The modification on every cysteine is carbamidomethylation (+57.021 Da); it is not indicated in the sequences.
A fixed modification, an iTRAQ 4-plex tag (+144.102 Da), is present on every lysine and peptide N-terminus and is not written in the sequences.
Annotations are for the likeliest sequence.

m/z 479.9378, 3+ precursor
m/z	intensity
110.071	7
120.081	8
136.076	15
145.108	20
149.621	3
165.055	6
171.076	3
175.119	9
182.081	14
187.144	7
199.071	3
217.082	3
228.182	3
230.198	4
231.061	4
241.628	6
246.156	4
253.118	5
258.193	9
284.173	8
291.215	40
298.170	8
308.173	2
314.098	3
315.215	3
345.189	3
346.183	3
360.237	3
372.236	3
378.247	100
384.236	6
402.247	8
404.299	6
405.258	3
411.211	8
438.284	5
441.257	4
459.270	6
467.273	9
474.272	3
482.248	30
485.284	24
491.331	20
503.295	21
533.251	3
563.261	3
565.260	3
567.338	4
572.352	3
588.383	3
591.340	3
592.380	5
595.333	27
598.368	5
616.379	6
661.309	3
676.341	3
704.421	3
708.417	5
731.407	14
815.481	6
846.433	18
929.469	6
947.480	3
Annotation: y1 +K (291.215), y2 +S (378.247), y3 +I (491.331), y4 +T (592.380), b1 +I (258.193), b2 +G (315.215), b3 +S (402.247), b4 +T (503.295), b5 +I (616.379), b6 +D (731.407), b7 +D (846.433), b8 +T (947.480), y2-H2O (360.237), b3-H2O (384.236), b4-H2O (485.284), b5-H2O (598.368), b8-H2O (929.469), a1 (230.198), a5 (588.383), int(DT-H2O) (199.071), int(DT) (217.082), int(DD) (231.061), cleaved tag (145.108)
What it could be:
1. IGSTIDDTISK [0.99]
Formula: C56[13C]6H108N14[15N]2O22 | Monoisotopic mass: 1436.7966 Da | Precursor error: -3.5 ppm | Intensity explained: 56% | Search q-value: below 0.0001 | Source protein: Clathrin interactor 1 (Clint1, Q99KN9) | Protein's organism: Mus musculus

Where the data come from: In terms of species, the sample is from Mus musculus. Recorded for this sample: material: sperm; itraq mix: Cmtm4 knockout and wild type. Peptides were generated by digestion with trypsin. Note that the instrument was Q Exactive.